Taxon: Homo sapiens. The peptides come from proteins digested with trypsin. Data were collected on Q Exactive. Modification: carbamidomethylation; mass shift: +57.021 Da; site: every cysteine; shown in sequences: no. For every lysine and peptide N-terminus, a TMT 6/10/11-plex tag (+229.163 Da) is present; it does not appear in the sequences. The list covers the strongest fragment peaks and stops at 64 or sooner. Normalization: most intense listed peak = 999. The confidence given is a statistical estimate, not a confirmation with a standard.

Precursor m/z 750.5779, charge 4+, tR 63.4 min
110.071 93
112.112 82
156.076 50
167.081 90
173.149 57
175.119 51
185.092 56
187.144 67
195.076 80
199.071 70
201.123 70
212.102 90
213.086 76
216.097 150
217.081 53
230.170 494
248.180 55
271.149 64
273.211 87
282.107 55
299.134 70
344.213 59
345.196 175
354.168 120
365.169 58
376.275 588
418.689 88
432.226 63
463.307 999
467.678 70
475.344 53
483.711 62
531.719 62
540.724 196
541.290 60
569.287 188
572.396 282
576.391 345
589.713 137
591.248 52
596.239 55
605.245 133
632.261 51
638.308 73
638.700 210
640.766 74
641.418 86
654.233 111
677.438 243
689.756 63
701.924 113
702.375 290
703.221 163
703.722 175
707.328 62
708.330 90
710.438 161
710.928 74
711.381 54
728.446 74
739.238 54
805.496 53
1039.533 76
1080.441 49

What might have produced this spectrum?
DSHS[+79.9663]S[+79.9663]EEDEASSQTDLSQTISK
Reliability: 0.99

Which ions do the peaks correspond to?
376.275 y1, 463.307 y2, 576.391 y3, 677.438 y4, 805.496 y5, 345.196 b1, 432.226 b2, 569.287 b3, 638.700 b8++, 703.221 b9++, 638.308 b4-H3PO4, 467.678 b6-H3PO4++, 589.713 b8-H3PO4++, 654.233 b9-H3PO4++, 689.756 b10-H3PO4++, 541.290 a3, 199.071 internal-TD-H2O, 201.123 internal-LS, 216.097 internal-SQ, 217.081 internal-TD, 110.071 imm(H), 230.170 cleaved tag, 703.722 b9++ 13C

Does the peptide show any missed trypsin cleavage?
None.

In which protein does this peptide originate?
Torsin-1A-interacting protein 1 (TOR1AIP1, Q5JTV8), residues 153 to 174.